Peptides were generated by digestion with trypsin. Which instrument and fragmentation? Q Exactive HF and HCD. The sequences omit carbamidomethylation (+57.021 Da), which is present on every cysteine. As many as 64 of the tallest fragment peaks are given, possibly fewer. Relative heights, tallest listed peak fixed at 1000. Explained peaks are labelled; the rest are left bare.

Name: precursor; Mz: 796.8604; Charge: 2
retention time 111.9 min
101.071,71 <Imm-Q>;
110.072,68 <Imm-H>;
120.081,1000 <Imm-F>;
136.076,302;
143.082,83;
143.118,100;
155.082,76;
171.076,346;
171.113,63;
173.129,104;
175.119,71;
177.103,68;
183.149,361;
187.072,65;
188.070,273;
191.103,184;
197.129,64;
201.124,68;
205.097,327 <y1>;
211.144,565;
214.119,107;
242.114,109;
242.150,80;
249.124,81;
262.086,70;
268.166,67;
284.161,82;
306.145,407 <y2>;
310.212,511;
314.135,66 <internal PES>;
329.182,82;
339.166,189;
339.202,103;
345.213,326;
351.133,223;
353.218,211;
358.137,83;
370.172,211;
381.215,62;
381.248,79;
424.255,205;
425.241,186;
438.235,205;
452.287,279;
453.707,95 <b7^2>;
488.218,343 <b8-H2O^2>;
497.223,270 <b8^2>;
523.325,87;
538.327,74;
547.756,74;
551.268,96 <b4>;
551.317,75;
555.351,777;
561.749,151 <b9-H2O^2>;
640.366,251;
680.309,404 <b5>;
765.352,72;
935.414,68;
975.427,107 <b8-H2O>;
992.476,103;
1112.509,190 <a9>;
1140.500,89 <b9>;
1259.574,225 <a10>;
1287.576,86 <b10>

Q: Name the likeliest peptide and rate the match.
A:
1. RQHEEPESFFTW [0.99]

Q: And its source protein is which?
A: Protein SET (SET, Q01105), residues 194 to 205 (other genes whose proteins hold it: 1).

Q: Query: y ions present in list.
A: y1 and y2.

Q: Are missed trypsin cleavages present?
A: Yes; the enzyme missed 1, after R1.